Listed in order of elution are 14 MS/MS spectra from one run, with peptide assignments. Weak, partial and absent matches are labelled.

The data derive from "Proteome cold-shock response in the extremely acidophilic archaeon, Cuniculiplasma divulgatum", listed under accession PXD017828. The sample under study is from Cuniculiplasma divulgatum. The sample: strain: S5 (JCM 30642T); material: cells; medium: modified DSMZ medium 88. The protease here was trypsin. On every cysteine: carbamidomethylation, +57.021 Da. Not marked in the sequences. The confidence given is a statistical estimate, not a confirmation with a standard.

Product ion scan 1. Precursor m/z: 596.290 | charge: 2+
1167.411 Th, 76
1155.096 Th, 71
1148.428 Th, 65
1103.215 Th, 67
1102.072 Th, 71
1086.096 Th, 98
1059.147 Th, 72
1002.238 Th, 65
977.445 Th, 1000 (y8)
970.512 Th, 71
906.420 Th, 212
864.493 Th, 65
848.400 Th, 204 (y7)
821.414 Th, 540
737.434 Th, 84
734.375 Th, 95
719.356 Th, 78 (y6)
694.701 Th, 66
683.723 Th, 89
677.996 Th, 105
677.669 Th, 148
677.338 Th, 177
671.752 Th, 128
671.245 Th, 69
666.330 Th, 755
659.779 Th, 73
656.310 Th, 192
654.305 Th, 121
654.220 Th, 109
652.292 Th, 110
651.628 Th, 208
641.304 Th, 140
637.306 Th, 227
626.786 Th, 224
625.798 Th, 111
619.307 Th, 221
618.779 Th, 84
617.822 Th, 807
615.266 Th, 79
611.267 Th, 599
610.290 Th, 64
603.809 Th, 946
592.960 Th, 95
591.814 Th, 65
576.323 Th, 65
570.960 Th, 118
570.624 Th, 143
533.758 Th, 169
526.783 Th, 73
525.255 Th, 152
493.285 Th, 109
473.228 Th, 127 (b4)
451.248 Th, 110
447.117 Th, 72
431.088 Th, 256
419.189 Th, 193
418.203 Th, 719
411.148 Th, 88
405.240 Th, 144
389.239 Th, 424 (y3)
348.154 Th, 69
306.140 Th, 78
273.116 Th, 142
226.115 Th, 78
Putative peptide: TIEENSEELK [0.90]

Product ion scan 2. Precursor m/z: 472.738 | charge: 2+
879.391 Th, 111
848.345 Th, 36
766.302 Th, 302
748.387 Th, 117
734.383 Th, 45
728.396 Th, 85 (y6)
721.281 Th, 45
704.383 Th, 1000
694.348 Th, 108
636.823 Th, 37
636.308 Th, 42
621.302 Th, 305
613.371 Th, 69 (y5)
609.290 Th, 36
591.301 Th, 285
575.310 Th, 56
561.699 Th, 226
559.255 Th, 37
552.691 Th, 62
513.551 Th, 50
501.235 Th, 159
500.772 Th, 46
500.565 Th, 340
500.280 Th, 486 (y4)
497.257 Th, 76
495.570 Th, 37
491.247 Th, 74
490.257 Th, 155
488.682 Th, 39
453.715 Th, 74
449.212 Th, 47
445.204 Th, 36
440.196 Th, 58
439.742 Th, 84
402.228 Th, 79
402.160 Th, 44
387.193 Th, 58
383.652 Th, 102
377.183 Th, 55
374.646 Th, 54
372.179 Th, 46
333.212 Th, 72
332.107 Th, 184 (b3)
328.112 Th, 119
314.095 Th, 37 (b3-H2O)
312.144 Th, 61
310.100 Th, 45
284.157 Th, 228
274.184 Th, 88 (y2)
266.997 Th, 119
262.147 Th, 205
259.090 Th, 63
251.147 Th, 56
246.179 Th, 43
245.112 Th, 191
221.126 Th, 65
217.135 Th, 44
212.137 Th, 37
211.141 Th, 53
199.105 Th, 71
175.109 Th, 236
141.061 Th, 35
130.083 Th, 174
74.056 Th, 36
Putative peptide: TDDIPEVR [0.90]

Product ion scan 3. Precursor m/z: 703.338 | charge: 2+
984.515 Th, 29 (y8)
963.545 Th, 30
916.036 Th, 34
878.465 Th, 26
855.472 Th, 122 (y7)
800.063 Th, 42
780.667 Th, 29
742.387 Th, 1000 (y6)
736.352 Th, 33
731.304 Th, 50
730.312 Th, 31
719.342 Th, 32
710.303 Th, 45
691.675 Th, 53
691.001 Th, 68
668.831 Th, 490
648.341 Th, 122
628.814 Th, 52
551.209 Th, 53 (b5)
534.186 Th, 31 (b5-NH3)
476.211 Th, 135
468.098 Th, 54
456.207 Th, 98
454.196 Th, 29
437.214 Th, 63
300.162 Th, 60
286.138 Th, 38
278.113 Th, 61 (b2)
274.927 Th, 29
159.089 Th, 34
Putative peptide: YNSGEIPQDNIR [0.90]

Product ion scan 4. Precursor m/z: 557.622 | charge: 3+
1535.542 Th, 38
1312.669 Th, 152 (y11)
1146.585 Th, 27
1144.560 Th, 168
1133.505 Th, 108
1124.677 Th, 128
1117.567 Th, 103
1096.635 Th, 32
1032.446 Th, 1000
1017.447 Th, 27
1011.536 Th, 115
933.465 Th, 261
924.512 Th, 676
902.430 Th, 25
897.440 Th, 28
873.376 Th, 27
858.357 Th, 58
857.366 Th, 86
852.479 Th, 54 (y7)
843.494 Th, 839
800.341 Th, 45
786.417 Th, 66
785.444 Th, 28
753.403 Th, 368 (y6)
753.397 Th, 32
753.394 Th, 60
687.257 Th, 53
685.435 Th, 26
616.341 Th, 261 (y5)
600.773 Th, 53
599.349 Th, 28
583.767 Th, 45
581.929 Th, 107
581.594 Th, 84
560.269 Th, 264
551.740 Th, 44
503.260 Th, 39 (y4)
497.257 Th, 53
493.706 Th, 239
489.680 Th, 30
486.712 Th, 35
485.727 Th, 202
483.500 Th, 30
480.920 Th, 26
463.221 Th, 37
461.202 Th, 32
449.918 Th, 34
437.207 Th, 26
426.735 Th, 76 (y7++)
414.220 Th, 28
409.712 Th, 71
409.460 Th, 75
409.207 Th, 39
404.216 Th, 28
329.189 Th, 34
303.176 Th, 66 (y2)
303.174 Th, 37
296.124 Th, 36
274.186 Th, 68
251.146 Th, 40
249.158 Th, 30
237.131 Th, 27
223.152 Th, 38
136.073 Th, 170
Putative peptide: ETKPDTFVHLAEQR [0.90]

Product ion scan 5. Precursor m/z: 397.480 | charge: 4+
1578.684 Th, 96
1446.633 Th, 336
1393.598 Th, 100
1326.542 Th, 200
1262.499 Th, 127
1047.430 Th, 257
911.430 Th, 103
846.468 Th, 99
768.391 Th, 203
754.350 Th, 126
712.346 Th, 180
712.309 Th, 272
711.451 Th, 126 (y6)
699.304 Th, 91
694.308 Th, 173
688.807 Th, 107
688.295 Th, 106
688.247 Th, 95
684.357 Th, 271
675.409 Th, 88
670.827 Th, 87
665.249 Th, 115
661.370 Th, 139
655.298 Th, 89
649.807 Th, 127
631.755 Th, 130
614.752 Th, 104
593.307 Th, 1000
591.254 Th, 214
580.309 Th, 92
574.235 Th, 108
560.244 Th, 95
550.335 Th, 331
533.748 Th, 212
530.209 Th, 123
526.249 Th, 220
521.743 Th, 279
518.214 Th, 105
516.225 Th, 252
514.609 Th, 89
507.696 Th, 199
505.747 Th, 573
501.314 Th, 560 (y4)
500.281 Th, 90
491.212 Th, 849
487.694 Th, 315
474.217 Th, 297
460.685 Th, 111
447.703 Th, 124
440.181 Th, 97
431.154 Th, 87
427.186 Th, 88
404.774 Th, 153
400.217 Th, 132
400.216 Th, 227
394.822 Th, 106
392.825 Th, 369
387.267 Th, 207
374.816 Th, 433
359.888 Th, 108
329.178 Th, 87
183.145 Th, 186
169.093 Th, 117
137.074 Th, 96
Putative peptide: TGVDIHGPVPLPTKR [0.60]; or other [0.40]

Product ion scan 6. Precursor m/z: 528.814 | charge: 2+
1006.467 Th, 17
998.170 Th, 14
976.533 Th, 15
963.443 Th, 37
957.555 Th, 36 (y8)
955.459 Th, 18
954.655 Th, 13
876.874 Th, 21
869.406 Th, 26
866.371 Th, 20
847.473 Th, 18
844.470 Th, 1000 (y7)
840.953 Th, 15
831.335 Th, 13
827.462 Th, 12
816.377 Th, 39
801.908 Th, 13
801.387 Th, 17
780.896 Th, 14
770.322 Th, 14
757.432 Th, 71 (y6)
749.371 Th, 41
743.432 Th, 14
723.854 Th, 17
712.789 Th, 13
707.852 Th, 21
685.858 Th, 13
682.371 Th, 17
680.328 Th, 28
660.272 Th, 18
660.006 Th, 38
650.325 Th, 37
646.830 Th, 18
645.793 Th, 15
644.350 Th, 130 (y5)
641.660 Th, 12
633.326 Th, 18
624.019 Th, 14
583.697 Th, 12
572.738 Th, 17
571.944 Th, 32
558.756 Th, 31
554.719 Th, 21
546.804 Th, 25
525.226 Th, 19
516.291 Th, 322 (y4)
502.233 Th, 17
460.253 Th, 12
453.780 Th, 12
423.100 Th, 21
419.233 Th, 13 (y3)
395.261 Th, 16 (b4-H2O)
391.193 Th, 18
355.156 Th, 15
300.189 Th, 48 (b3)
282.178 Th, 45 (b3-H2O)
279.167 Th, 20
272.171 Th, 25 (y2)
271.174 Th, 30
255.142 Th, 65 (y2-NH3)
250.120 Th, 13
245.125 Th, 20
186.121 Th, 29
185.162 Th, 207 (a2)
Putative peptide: VISIQPFPR [0.99]

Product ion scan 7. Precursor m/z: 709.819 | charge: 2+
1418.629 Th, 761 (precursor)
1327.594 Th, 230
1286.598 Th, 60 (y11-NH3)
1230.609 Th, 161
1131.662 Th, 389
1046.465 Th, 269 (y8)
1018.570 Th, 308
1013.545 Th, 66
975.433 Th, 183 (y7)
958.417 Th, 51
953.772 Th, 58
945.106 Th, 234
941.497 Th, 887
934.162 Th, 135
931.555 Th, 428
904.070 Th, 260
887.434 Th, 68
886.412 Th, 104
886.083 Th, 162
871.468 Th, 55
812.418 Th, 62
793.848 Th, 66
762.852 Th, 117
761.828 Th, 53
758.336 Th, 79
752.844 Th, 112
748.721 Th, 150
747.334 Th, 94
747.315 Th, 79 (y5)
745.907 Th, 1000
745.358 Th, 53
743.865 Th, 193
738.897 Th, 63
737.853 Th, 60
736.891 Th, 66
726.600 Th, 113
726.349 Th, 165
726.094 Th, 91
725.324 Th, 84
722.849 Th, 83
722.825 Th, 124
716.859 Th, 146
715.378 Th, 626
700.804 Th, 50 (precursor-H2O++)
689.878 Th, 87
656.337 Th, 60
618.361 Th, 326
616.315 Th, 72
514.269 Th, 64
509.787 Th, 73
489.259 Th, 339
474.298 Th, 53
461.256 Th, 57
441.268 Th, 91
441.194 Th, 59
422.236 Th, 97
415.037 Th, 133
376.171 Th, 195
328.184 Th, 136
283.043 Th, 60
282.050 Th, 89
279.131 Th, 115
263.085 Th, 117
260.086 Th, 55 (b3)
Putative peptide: DGSLADLYMYDR [0.90]

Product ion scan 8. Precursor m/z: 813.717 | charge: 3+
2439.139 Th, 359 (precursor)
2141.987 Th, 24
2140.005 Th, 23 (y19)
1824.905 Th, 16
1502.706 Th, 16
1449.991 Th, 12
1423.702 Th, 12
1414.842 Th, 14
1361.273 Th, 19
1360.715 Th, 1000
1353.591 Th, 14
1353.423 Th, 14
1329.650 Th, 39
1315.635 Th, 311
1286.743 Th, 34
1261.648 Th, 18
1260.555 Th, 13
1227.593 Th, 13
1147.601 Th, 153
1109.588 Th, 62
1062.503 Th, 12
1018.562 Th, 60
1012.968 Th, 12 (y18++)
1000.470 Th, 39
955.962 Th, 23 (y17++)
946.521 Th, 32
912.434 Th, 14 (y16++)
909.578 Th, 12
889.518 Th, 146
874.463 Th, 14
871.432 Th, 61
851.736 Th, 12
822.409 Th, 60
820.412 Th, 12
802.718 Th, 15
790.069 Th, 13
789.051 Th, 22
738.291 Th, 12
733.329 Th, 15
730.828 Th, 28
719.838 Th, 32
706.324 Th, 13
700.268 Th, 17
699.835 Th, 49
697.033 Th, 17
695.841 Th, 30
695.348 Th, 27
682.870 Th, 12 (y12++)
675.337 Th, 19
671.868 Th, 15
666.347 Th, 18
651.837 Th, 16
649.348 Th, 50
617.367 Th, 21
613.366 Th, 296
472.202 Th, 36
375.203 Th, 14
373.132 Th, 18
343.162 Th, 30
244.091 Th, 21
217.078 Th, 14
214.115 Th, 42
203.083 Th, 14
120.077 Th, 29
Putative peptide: EAVDNSLDACEEHGILPDLDVK [0.60]; or other [0.40]

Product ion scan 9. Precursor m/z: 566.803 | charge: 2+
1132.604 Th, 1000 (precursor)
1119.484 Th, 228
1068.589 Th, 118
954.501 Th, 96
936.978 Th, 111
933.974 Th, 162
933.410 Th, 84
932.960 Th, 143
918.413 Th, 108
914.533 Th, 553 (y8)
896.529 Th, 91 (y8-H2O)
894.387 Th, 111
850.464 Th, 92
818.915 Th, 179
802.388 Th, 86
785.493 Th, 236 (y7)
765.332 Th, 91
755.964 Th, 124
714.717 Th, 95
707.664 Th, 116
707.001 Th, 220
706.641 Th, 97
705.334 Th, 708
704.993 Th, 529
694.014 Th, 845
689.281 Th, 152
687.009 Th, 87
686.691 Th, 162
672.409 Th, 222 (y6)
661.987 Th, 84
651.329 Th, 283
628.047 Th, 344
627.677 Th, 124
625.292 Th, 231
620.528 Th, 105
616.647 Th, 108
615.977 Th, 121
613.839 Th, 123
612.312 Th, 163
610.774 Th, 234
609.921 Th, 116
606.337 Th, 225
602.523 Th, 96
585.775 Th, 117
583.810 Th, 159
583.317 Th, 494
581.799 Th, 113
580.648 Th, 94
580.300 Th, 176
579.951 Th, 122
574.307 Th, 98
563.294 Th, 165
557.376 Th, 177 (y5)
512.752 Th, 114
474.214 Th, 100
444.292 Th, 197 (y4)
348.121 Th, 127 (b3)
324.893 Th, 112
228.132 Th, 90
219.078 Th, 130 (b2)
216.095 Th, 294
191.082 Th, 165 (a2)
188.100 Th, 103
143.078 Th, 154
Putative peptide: SMEIDLGLVR [0.99]

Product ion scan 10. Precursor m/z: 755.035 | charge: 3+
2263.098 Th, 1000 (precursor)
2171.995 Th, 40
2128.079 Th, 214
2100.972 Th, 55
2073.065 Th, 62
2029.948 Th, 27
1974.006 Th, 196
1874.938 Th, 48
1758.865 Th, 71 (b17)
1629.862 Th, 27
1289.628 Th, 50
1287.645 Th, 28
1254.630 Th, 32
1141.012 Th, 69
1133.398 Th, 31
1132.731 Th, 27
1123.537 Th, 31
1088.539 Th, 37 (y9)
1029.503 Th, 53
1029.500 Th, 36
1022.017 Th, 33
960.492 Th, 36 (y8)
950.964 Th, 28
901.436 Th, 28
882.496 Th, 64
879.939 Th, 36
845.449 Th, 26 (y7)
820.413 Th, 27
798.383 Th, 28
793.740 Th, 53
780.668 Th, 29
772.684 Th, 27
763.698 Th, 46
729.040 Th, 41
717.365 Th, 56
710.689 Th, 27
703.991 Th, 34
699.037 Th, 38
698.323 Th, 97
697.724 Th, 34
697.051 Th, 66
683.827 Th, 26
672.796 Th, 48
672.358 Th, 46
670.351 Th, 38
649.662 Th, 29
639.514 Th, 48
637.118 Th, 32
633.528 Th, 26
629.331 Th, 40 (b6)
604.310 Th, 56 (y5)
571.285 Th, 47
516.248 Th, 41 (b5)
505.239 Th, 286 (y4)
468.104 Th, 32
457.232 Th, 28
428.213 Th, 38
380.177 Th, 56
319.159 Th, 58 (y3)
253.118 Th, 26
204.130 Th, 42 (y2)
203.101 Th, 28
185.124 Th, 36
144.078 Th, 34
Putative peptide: LAAEMLASTTGEQDQLVWDGK [0.90]

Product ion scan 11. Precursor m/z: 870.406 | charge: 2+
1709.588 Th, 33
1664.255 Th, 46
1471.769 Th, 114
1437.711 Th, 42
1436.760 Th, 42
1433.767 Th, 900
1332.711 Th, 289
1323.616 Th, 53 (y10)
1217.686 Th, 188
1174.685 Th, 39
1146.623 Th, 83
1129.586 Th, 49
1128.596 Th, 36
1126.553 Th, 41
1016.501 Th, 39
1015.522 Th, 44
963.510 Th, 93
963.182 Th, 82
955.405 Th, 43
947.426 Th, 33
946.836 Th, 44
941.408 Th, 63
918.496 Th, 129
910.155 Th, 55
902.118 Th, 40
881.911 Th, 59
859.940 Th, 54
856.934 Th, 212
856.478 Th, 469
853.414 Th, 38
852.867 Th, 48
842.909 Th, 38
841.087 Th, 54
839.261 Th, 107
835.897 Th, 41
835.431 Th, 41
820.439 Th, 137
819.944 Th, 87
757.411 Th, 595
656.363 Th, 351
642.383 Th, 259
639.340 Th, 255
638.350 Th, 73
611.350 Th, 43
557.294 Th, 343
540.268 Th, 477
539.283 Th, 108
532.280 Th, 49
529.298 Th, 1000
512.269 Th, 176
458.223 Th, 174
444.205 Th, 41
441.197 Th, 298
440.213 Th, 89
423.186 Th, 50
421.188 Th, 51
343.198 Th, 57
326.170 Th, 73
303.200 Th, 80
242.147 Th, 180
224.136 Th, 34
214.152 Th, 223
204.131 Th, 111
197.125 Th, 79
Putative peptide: SMVVNDLYDWQDVR [0.60]; or other [0.40]

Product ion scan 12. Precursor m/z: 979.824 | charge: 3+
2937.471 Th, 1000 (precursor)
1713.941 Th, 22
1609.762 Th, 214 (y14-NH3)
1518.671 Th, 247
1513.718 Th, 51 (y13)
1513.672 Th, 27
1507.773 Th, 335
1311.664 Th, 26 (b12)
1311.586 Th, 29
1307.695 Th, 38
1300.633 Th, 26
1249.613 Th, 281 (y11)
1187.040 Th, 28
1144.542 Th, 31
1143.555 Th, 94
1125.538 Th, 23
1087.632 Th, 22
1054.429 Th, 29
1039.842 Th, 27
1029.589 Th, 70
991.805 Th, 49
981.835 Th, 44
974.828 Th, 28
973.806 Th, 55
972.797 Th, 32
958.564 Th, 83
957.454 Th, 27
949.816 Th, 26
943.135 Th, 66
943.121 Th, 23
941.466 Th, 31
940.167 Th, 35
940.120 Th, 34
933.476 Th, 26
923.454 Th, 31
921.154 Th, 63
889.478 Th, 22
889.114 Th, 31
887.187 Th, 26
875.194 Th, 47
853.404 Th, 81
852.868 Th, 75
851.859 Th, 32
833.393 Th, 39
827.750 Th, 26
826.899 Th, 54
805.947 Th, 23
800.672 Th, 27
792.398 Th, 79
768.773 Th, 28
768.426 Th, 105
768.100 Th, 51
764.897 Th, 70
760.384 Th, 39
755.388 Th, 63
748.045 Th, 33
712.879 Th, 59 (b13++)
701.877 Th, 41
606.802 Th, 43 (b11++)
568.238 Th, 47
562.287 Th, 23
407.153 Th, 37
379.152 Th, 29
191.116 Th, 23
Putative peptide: VFNTTIDHGVQVIYTPDSYPLEVSSR [0.60]; or other [0.40]

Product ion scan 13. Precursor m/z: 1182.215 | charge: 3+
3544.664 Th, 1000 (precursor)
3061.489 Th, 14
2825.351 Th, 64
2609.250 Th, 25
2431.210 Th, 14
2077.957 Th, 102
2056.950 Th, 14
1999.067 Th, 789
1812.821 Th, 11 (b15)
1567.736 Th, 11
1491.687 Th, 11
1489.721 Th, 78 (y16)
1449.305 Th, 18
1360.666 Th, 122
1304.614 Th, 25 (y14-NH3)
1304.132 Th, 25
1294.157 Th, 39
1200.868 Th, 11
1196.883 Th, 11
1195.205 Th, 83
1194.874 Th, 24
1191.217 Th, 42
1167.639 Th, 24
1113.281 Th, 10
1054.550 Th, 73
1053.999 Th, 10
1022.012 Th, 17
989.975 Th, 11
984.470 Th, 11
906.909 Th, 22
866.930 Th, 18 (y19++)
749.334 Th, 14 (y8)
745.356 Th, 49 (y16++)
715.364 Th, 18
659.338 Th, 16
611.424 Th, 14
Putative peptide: ICFTSDVEYLDCPVIGSVPAAETGTLAASCGGAR [0.60]; or other [0.40]

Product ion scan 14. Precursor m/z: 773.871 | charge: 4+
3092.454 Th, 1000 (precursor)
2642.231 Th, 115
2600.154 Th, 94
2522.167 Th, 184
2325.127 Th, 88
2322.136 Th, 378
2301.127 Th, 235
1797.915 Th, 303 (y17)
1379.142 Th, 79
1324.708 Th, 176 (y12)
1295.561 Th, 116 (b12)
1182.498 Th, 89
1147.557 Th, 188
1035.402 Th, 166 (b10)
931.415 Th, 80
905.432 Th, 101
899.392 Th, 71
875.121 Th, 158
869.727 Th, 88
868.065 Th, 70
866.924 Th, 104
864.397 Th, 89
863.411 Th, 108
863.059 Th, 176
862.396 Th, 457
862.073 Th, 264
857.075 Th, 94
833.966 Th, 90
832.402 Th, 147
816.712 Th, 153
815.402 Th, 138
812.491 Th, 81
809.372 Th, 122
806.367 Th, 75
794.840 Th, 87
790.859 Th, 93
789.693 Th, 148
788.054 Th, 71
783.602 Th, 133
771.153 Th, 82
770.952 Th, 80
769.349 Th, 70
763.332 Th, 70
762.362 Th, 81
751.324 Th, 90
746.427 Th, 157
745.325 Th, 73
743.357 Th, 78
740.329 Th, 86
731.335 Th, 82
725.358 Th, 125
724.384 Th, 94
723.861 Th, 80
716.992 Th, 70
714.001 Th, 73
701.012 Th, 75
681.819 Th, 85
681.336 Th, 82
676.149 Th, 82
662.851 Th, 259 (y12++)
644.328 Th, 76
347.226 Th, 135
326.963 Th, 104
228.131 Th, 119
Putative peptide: TSHSYETGGDFLSSDAIPIGHLGADFELR [0.60]; or other [0.40]